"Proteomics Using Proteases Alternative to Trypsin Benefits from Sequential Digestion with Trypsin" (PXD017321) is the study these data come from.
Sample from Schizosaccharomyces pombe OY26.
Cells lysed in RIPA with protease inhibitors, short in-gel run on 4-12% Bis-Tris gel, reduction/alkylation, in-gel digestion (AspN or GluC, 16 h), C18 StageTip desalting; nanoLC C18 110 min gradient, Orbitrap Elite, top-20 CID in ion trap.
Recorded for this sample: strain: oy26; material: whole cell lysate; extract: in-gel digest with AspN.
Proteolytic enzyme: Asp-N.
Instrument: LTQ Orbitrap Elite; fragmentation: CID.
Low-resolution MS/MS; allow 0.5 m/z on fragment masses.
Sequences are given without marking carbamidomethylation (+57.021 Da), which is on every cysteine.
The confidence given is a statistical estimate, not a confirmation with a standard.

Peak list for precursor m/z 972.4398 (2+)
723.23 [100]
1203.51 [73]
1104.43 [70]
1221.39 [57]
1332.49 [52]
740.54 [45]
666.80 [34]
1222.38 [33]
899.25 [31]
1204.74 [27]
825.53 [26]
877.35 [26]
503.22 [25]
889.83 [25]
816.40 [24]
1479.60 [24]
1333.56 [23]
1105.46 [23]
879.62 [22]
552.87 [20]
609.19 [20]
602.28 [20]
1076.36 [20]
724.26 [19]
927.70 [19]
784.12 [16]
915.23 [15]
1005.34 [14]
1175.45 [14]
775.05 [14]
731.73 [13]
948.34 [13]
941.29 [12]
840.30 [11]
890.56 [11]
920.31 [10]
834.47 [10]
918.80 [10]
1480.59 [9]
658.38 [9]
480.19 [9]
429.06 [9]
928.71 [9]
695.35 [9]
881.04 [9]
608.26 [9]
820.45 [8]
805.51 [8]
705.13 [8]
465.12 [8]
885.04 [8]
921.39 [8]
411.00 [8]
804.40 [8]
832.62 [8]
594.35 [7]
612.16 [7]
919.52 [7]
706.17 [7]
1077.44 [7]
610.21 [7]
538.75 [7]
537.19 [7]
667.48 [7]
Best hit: DAHRENPGAGVVEFSTEE (confidence 99%)
Formula: C81H122N24O32
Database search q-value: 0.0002
Protein: Pre-mRNA-splicing factor srp2 (srp2, P78814)
Species: Schizosaccharomyces pombe
Precursor neutral mass: 1942.865 Da
Ions assigned: 465.12 y4 | 612.16 y5 | 840.30 y7 | 1221.39 y12 | 879.62 y16^2+ | 480.19 b4 | 609.19 b5 | 723.23 b6 | 877.35 b8 | 948.34 b9 | 1005.34 b10 | 503.22 b10^2+ | 1104.43 b11 | 552.87 b11^2+ | 1203.51 b12 | 1332.49 b13 | 666.80 b13^2+ | 1479.60 b14 | 740.54 b14^2+ | 834.47 b16^2+ | 610.21 b5 isotope | 724.26 b6 isotope | 1105.46 b11 isotope | 1222.38 y12 isotope | 1333.56 b13 isotope | 1480.59 b14 isotope